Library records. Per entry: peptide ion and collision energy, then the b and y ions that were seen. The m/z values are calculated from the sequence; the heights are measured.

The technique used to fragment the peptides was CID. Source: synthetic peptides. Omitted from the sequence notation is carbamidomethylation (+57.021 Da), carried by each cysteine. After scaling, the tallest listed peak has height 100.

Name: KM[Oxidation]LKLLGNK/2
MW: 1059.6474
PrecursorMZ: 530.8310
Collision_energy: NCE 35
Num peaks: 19
259.162 4 b4 2+
261.156 6 y2
276.138 8 b2
318.177 10 y3
372.246 4 b6 2+
389.222 6 b3
400.757 6 b7 2+
431.261 13 y4
457.778 8 b8 2+
466.784 100 y8 2+
517.317 2 b4
544.345 8 y5
630.401 4 b5
672.440 8 y6
743.485 6 b6
785.524 15 y7
800.506 4 b7
914.549 10 b8
932.560 23 y8

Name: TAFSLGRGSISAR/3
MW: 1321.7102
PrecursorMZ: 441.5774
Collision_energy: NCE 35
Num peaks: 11
173.092 9 b2
320.160 2 b3
333.188 1 y3
402.228 9 y8 2+
407.193 1 b4
458.770 5 y9 2+
502.286 13 y10 2+
539.288 1 b11 2+
575.820 100 y11 2+
577.298 15 b6
611.339 3 y12 2+

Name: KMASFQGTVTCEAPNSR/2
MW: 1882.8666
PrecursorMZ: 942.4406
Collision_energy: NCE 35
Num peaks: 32
331.180 3 b3
418.212 2 b4
473.247 43 y4
517.240 2 y9 2+
526.266 2 b10 2+
544.284 45 y5
565.280 10 b5
673.326 13 y6
693.339 14 b6
733.838 3 y13 2+
750.360 6 b7
812.873 2 y15 2+
833.357 34 y7
851.408 9 b8
855.385 2 b16 2+
878.393 11 y16 2+
934.405 65 y8
950.476 7 b9
1033.473 35 y9
1051.524 8 b10
1134.521 23 y10
1191.542 100 y11
1211.555 5 b11
1319.601 38 y12
1340.597 26 b12
1411.634 32 b13
1466.669 18 y13
1553.701 22 y14
1622.730 2 b15
1624.738 18 y15
1709.762 3 b16
1755.779 7 y16

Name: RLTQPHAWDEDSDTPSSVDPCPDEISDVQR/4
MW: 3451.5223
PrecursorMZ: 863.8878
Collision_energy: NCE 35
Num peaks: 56
303.178 2 y2
402.246 4 y3
517.273 5 y4
517.899 1 b13 3+
529.759 16 y9 2+
551.581 2 b14 3+
553.281 2 b9 2+
583.932 1 b15 3+
604.305 17 y5
609.775 2 y10 2+
612.943 2 b16 3+
641.954 1 b17 3+
658.301 80 y11 2+
675.315 3 b11 2+
713.319 7 b19 3+
715.814 31 y12 2+
717.389 15 y6
718.831 7 b12 2+
733.410 1 b6
745.670 3 b20 3+
765.349 4 y13 2+
776.345 8 b13 2+
799.013 12 b21 3+
804.448 2 b7
808.865 2 y14 2+
826.869 50 b14 2+
831.364 6 b22 3+
846.432 12 y7
852.381 4 y15 2+
900.907 6 y16 2+
912.721 19 b24 3+
918.911 9 b16 2+
950.415 19 b25 3+
951.431 6 y17 2+
953.067 7 y25 3+
961.458 2 y8
962.427 7 b17 2+
979.426 4 b26 3+
990.527 1 b8
1008.944 2 y18 2+
1011.961 34 b18 2+
1017.768 13 b27 3+
1050.791 5 b28 3+
1052.460 2 y19 2+
1058.511 26 y9
1061.786 4 y28 3+
1069.475 100 b19 2+
1093.477 2 b29 3+
1109.974 3 y20 2+
1118.001 2 b20 2+
1174.495 2 y21 2+
1198.016 26 b21 2+
1218.542 2 y10
1315.595 14 y11
1368.578 4 b24 2+
1430.622 7 y12

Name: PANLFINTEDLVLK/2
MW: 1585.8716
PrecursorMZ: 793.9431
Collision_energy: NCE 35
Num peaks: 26
260.197 5 y2
283.140 20 b3
359.265 5 y3
396.224 19 b4
472.349 11 y4
543.293 28 b5
587.376 7 y5
596.335 1 y10 2+
656.377 24 b6
709.898 4 y12 2+
716.419 9 y6
745.417 1 y13 2+
770.420 8 b7
817.467 18 y7
871.467 3 b8
931.509 84 y8
1000.510 3 b9
1044.594 100 y9
1115.537 13 b10
1191.662 92 y10
1228.621 6 b11
1304.746 13 y11
1327.689 10 b12
1418.789 13 y12
1440.773 5 b13
1489.826 2 y13

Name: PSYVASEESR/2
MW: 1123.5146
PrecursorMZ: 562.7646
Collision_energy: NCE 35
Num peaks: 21
175.119 3 y1
185.092 8 b2
262.151 13 y2
304.138 5 y5 2+
348.155 27 b3
389.190 2 y7 2+
391.194 12 y3
447.224 31 b4
470.722 2 y8 2+
514.238 5 y9 2+
518.261 25 b5
520.236 15 y4
605.293 3 b6
607.268 59 y5
678.305 100 y6
734.336 5 b7
777.374 44 y7
863.378 7 b8
940.437 44 y8
950.410 3 b9
1027.469 17 y9

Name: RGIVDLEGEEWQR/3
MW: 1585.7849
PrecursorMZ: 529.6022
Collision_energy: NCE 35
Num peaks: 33
175.119 21 y1
213.645 2 b4 2+
245.132 4 y3 2+
271.158 6 b5 2+
303.178 30 y2
309.653 13 y4 2+
327.214 5 b3
327.700 20 b6 2+
374.175 7 y5 2+
392.222 71 b7 2+
402.685 59 y6 2+
420.732 38 b8 2+
426.282 33 b4
467.207 23 y7 2+
485.254 91 b9 2+
489.257 86 y3
523.749 34 y8 2+
541.309 43 b5
549.775 100 b10 2+
581.262 4 y9 2+
618.299 74 y4
642.815 34 b11 2+
654.393 48 b6
687.338 6 y11 2+
706.844 58 b12 2+
715.849 3 y12 2+
747.342 18 y5
783.436 80 b7
804.363 67 y6
840.457 12 b8
933.406 6 y7
969.500 12 b9
1098.543 5 b10